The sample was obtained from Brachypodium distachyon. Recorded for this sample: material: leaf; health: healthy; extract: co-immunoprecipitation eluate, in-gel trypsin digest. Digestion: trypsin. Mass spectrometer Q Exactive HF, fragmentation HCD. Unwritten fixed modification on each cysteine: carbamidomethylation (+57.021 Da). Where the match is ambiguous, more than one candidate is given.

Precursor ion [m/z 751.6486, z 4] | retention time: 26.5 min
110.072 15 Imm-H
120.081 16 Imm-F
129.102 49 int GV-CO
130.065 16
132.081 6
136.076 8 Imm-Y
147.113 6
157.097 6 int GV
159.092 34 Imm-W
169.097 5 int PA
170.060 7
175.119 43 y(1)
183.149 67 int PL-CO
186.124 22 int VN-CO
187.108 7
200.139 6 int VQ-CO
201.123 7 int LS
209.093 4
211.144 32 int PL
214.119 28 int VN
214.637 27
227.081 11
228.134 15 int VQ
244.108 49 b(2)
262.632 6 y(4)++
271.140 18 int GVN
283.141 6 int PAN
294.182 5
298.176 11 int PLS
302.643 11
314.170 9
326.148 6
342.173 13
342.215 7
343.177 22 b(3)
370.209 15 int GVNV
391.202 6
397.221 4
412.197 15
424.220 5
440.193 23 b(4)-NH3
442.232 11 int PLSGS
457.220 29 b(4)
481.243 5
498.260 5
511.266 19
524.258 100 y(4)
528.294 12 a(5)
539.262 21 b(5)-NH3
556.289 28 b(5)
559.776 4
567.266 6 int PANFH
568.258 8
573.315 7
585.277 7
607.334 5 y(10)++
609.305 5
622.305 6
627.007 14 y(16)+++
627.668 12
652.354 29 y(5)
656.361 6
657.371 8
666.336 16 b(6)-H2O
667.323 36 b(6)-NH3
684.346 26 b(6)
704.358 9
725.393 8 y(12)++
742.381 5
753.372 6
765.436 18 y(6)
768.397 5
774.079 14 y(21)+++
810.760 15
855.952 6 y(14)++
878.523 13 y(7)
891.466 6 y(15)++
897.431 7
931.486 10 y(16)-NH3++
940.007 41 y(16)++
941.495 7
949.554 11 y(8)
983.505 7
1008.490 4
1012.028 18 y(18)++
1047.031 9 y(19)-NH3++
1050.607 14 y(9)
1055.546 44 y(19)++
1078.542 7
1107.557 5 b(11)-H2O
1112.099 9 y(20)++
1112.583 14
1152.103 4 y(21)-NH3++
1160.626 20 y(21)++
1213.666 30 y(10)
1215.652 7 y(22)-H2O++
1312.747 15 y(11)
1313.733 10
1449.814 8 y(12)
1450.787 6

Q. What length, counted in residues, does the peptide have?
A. 27 residues in total.

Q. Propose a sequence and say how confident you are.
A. WGVNVQPLSGSPANFHVYTALLKPHDR (99%)